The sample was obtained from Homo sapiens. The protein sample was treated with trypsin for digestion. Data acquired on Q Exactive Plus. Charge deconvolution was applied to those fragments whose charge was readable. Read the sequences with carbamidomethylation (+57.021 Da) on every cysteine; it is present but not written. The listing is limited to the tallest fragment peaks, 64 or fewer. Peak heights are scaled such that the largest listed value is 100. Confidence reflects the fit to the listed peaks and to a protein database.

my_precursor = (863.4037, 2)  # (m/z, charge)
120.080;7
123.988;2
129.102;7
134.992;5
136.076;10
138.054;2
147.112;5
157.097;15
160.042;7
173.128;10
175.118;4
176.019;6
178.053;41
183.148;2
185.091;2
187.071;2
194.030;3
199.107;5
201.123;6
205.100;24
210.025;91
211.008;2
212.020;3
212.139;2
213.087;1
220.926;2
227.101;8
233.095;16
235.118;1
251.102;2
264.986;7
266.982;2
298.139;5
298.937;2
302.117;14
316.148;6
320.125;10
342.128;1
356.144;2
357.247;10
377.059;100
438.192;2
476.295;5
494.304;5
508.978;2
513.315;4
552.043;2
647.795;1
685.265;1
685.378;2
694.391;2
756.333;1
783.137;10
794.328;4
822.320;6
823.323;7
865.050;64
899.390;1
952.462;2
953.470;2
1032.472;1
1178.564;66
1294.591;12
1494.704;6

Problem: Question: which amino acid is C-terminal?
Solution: Lysine, written K.

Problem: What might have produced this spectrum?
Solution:
1) TMSLDPEEEAEHPIK	almost certain

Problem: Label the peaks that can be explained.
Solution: 147.11 = y1 | 357.25 = y3 | 494.30 = y4 | 694.39 = y6 | 952.46 = y8 | 1178.56 = y10 | 233.10 = b2 | 320.13 = b3 | 129.10 = y1-H2O | 476.30 = y4-H2O | 302.12 = b3-H2O | 205.10 = a2 | 298.14 = int SLD-H2O | 316.15 = int SLD | 342.13 = int DPE | 356.14 = int PEE | 685.27 = int PEEEAE

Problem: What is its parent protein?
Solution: Protein-glutamine gamma-glutamyltransferase E (TGM3, Q08188), residues 540 to 554.

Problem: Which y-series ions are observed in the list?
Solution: y1, y3, y4, y6, y8 and y10.

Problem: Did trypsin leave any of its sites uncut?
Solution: There are none.

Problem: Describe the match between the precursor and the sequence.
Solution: Since the calculated m/z is 863.4036, the error works out to +0.1 ppm.